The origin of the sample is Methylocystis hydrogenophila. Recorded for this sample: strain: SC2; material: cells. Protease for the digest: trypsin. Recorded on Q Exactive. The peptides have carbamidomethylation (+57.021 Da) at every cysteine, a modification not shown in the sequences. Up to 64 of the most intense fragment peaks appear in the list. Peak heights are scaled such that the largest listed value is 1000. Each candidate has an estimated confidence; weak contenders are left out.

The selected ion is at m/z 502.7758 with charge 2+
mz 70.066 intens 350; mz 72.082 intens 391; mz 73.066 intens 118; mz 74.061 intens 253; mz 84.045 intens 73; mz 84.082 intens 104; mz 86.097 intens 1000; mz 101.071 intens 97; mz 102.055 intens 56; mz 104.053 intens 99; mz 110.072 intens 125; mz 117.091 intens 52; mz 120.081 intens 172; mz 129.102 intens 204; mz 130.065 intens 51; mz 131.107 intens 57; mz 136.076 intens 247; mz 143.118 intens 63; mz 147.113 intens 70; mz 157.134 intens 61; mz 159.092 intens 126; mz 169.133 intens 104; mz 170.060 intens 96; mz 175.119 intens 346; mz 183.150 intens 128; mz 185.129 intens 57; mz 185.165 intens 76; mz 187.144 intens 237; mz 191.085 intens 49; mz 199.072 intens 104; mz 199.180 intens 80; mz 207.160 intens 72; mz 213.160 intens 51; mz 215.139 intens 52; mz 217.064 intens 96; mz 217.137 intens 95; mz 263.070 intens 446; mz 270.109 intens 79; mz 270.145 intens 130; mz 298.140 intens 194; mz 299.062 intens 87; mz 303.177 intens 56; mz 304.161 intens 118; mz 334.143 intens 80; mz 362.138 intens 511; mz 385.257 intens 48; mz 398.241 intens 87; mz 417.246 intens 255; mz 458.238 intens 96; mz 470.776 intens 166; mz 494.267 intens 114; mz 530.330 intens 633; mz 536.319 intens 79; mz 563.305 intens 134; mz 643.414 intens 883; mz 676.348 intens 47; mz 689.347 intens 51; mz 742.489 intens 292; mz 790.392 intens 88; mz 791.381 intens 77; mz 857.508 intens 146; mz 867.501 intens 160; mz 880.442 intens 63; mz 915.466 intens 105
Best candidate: M(+15.99)DVILLER (prob. 99%)
Modified residues: oxidation on M1 | Formula: C43H77N11O14S | Matched intensity: 57% | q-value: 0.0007 | Source protein: Large ribosomal subunit protein bL9 (rplI, A0ABX6EFB0) | Measured neutral mass: 1003.537 Da | Order not shown by the fragments: none
Ion assignments:
86.097 → imm(L/I)
643.414 → y5
530.330 → y4
362.138 → b3
263.070 → b2
72.082 → imm(V)
175.119 → y1
742.489 → y6
417.246 → y3
298.140 → b3-CH4SO
470.776 → parent-CH4SO^2
857.508 → y7
304.161 → y2
494.267 → parent-NH3^2
199.072 → b2-CH4SO
104.053 → imm(M)
334.143 → a3
185.165 → VI-CO internal
84.045 → imm(E-H2O)
102.055 → imm(E)
213.160 → VI internal